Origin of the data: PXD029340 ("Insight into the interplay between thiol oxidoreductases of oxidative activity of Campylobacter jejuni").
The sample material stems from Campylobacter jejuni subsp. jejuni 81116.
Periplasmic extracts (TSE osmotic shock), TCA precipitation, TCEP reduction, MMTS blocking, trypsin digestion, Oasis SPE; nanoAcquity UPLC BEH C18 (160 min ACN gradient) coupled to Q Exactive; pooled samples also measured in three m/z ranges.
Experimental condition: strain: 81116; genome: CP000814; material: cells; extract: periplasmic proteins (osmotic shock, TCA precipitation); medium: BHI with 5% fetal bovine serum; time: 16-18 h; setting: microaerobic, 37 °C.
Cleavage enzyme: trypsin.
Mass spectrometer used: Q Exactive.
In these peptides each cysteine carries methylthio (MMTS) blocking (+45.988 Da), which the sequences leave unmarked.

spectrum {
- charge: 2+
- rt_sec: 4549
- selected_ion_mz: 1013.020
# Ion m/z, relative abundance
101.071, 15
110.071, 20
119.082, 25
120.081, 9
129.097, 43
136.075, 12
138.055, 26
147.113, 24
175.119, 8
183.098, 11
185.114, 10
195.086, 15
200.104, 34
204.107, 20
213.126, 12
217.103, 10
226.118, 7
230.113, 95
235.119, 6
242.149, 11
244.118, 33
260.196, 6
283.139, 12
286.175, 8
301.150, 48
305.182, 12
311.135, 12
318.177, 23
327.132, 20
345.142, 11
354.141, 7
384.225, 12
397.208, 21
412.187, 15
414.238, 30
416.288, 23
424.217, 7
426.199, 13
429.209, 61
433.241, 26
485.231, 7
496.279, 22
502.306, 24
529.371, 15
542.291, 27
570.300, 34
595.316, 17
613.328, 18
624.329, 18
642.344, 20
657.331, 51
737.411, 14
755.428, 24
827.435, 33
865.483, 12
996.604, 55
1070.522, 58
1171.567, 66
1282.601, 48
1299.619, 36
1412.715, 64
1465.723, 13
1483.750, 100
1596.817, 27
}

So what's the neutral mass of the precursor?
(m/z − 1.00728) × 2 = 2024.025 Da.

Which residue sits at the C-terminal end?
K (lysine).

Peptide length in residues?
Peptide length = 21 residues.

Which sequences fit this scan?
TQAQIALQTGADAVSHGATGK
Match confidence: 0.99
Could also be: -

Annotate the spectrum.
147.113	y1
305.182	y3
433.241	y5
570.300	y6
657.331	y7
827.435	y9
1070.522	y12
1171.567	y13
1299.619	y14
1412.715	y15
1483.750	y16
1596.817	y17
230.113	b2
301.150	b3
429.209	b4
542.291	b5
613.328	b6
1282.601	y14-NH3
1465.723	y16-H2O
283.139	b3-H2O
412.187	b4-NH3
595.316	b6-H2O
195.086	internal HG
200.104	internal QA
242.149	internal QI
345.142	internal TGAD
384.225	internal AQIA
414.238	internal ALQT
101.071	immonium Q
110.071	immonium H

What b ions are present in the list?
b2, b3, b4, b5 and b6.

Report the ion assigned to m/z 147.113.
The peak at m/z 147.113 comes from y1, that is, the last residue (K), charge 1+.

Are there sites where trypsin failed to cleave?
No missed cleavages.